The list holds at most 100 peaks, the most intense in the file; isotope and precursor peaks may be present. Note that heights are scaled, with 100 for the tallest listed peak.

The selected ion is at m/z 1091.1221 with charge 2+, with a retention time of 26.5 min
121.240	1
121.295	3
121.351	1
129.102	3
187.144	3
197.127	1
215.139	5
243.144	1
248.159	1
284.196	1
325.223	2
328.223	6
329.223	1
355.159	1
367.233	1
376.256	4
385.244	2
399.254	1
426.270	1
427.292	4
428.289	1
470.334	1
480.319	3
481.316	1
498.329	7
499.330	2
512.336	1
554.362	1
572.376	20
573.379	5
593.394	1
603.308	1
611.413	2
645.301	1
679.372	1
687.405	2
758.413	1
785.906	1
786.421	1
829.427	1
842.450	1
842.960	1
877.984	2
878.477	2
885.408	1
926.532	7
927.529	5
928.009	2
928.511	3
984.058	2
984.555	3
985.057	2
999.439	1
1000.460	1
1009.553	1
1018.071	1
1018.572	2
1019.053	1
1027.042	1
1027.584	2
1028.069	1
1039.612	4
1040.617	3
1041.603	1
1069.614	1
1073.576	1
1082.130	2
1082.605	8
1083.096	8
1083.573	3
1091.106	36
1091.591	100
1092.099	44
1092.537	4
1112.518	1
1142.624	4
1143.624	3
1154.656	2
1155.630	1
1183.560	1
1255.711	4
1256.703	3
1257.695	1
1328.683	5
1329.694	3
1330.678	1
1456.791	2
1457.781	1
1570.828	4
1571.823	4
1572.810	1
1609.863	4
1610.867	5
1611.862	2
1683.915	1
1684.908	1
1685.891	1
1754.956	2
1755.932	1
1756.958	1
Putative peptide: TIIVAINKC[Propionamide]DLPAADPVKTK [0.90]
Modified residues: propionamide on C9; Elemental formula: C97H169N25O29S; Precursor mass error: +2.6 ppm; Explained intensity: 42%; Species: Akkermansia muciniphila; Measured neutral mass: 2180.230 Da; Stretches of unproven order: T1-I2, P12-A14, P16-V17
Marked peaks: 129.10 (y1-H2O) | 187.14 (a2) | 197.13 (b2-H2O) | 215.14 (b2) | 243.14 (internal NK) | 248.16 (y2) | 284.20 (internal IVA) | 325.22 (internal PVK) | 328.22 (b3) | 329.22 (b3 iso1) | 355.16 (internal PAAD) | 376.26 (y3) | 426.27 (internal PVKT) | 427.29 (b4) | 470.33 (a5) | 480.32 (b5-H2O) | 498.33 (b5) | 499.33 (b5 iso1) | 554.36 (y5-H2O) | 572.38 (y5) | 573.38 (y5 iso1) | 593.39 (b6-H2O) | 611.41 (b6) | 687.41 (y6) | 785.91 (y14²⁺) | 842.45 (y15²⁺) | 877.98 (y16²⁺) | 926.53 (y9) | 927.53 (y9 iso1) | 984.06 (y18²⁺) | 984.56 (y18²⁺ iso1) | 985.06 (y18²⁺ iso2) | 1009.55 (b19-NH3²⁺) | 1018.07 (b19²⁺) | 1018.57 (b19²⁺ iso1) | 1027.58 (b9) | 1039.61 (y10) | 1040.62 (y10 iso1) | 1082.13 (p-H2O²⁺) | 1082.61 (p-NH3²⁺) | 1142.62 (b10) | 1143.62 (b10 iso1) | 1154.66 (y11) | 1255.71 (b11) | 1256.70 (b11 iso1) | 1257.70 (b11 iso2) | 1328.68 (y12) | 1329.69 (y12 iso1) | 1456.79 (y13) | 1570.83 (y14) | 1571.82 (y14 iso1) | 1609.86 (b15) | 1610.87 (b15 iso1) | 1611.86 (b15 iso2) | 1683.92 (y15) | 1684.91 (y15 iso1) | 1754.96 (y16)

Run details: Species sampled: Akkermansia muciniphila ATCC BAA-835. Sample details: strain: MucT (ATCC BAA-835); material: cells; medium: basal medium; treatment: vehicle control; time: 12 h. For digestion, trypsin was used. Acquired on Orbitrap Exploris 480 with HCD.